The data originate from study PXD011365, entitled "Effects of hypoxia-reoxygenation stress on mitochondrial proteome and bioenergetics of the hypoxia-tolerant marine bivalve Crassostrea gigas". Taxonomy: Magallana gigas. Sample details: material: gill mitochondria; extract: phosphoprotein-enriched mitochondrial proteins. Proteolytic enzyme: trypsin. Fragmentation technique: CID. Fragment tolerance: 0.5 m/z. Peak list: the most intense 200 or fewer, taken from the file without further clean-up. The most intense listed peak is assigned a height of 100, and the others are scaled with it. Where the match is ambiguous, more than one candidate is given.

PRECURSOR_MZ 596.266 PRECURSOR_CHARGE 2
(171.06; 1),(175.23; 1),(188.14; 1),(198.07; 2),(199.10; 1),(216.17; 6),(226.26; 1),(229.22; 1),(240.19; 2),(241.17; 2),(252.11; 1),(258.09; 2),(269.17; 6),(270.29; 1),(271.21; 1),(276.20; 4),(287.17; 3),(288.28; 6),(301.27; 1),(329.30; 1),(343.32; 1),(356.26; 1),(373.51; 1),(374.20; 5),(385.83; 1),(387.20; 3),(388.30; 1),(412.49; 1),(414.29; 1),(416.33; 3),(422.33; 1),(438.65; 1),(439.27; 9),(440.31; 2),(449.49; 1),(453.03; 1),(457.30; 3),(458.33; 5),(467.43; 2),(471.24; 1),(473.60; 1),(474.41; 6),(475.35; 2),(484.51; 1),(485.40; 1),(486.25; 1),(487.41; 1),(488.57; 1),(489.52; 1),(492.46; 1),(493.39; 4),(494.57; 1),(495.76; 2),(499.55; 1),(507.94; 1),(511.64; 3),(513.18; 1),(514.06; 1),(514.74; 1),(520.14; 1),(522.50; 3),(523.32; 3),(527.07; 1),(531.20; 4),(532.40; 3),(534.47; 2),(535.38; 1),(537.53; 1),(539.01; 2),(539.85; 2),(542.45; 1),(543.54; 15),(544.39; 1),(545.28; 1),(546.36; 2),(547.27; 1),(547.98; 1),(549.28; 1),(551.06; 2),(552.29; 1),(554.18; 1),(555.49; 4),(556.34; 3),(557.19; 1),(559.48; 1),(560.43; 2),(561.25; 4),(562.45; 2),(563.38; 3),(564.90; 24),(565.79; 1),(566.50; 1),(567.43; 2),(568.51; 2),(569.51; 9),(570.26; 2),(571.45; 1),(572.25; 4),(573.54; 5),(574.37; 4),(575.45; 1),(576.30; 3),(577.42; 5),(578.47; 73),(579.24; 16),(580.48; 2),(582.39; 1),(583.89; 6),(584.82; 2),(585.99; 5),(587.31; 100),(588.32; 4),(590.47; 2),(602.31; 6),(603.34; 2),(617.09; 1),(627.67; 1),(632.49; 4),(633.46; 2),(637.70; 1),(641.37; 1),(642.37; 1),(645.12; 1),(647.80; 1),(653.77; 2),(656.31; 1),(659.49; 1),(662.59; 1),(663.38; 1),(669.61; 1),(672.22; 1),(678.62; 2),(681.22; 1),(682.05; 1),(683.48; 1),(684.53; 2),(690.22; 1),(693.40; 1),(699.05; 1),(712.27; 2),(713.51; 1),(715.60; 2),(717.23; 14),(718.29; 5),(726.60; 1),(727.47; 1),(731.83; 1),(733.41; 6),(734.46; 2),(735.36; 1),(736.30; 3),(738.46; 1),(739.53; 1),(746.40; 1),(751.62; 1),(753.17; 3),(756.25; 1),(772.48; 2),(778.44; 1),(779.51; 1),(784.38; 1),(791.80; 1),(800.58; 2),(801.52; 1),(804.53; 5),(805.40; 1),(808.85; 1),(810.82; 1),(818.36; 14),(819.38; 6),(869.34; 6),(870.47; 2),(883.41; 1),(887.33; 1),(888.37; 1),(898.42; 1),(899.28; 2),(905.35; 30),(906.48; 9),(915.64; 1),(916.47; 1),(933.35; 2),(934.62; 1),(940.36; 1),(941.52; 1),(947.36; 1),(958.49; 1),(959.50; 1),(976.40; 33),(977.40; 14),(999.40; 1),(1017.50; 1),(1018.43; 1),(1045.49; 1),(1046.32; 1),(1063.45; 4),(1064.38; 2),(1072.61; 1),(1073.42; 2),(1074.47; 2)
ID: [+57.0215]-ASASTDYYTR
Match confidence: 0.80
Matched peaks: 198.07 -> b2-H2O, 216.17 -> b2, 269.17 -> b3-H2O, 276.20 -> y2, 287.17 -> b3, 374.20 -> b4, 439.27 -> y3, 440.31 -> y3 isotope, 572.25 -> b6-H2O, 587.31 -> p-H2O++, 602.31 -> y4, 603.34 -> y4 isotope, 717.23 -> y5, 718.29 -> y5 isotope, 818.36 -> y6, 819.38 -> y6 isotope, 905.35 -> y7, 906.48 -> y7 isotope, 976.40 -> y8, 977.40 -> y8 isotope, 1063.45 -> y9, 1064.38 -> y9 isotope